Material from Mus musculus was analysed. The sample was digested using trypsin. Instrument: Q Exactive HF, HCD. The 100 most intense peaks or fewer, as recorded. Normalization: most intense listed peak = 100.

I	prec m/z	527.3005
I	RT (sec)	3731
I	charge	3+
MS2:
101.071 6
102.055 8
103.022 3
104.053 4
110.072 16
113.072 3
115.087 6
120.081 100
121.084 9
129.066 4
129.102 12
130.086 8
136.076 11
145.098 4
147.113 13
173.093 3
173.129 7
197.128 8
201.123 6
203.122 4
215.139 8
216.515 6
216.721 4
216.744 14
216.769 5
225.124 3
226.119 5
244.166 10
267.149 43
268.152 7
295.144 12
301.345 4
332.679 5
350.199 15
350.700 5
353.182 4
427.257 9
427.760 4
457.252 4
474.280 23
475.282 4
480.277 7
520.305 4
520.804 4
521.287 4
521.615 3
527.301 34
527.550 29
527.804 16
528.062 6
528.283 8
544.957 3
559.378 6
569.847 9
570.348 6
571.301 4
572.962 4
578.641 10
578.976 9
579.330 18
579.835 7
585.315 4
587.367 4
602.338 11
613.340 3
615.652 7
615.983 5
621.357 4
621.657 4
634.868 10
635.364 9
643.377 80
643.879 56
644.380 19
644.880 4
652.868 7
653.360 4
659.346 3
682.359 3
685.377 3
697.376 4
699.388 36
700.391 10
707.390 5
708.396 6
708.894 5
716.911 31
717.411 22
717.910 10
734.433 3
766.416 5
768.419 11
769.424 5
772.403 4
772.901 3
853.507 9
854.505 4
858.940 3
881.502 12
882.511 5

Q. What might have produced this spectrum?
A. FFFVRAIPQGGRGK
Confidence: very strong, 99%

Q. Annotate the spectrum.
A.
101.071: imm(Q)
120.081: imm(F)
121.084: imm(F) M+1
129.102: y1-H2O+
130.086: y1-NH3+
147.113: y1+
226.119: int PQ
267.149: a2+
268.152: a2+ M+1
295.144: b2+
350.199: y7++
350.700: y7++ M+1
457.252: y5-NH3+
474.280: y5+
475.282: y5+ M+1
520.305: y10++
520.804: y10++ M+1
527.301: precursor+++
569.847: y11++
570.348: y11++ M+1
585.315: y6-NH3+
602.338: y6+
634.868: y12-NH3++
635.364: y12-NH3++ M+1
643.377: y12++
643.879: y12++ M+1
644.380: y12++ M+2
644.880: y12++ M+3
682.359: y7-NH3+
697.376: b5+
699.388: y7+
700.391: y7+ M+1
716.911: y13++
717.411: y13++ M+1
717.910: y13++ M+2
768.419: b6+
769.424: b6+ M+1
853.507: a7+
854.505: a7+ M+1
881.502: b7+
882.511: b7+ M+1

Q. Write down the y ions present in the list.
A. y1, y5, y6, y7, y10, y11, y12 and y13.